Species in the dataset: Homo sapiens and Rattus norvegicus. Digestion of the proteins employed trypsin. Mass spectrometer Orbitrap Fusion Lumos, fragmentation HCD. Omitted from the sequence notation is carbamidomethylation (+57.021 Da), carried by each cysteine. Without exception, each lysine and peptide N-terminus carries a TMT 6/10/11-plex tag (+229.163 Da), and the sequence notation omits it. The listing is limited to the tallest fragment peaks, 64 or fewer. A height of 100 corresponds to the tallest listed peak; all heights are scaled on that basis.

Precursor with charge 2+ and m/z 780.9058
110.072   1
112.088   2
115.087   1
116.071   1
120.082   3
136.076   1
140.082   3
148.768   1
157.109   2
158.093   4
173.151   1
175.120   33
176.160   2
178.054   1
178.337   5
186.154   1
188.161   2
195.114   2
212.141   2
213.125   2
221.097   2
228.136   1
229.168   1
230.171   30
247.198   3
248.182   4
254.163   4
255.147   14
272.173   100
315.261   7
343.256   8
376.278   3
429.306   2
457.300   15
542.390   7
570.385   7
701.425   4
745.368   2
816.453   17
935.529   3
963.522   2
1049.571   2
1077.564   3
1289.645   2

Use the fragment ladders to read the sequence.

The neutral mass of the precursor (m/z 780.9058, 2+) is 1559.797 Da.

y ions read from the C-terminal end; the starting point is water plus a proton (19.018):
y1 175.120: +156.102 = R
y2 272.173: +97.053 = P
y 745.368: +473.195 = a gap (residues unknown)
Going from the last y ion to the whole peptide (MH+): 815.44 = a gap (residues unknown)

b ladder as read from the N-terminus, with a proton (1.007) as the base:
b1 343.256: +342.249 = L/I with the terminal +229.16
b2 457.300: +114.044 = N
b3 570.385: +113.085 = L/I
b4 701.425: +131.040 = M
b5 816.453: +115.028 = D
b6 963.522: +147.069 = F
b7 1077.564: +114.042 = N
b9 1289.645: +212.081 = possibly D + P (order not shown)
Subtracting water and the last b ion from MH+: 253.15 = possibly P + R (order not shown)

Partial sequence: LNLMDFN[212.081]PR. Read L as L or I.

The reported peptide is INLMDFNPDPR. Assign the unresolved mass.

212.081 Da is PD, whose residues add up to 212.080.
Whole peptide: calculated 1559.797 Da, measured 1559.797.

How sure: confident, 99%
Annotated peaks:
112.09  immonium R-NH3
120.08  immonium F
157.11  y(1)-H2O
158.09  y(1)-NH3
175.12  y(1)
228.14  int NL
230.17  tag ion
254.16  y(2)-H2O
255.15  y(2)-NH3
272.17  y(2)
315.26  a(1)
343.26  b(1)
429.31  a(2)
457.30  b(2)
542.39  a(3)
570.39  b(3)
701.43  b(4)
745.37  y(6)
816.45  b(5)
935.53  a(6)
963.52  b(6)
1049.57  a(7)
1077.56  b(7)
1289.65  b(9)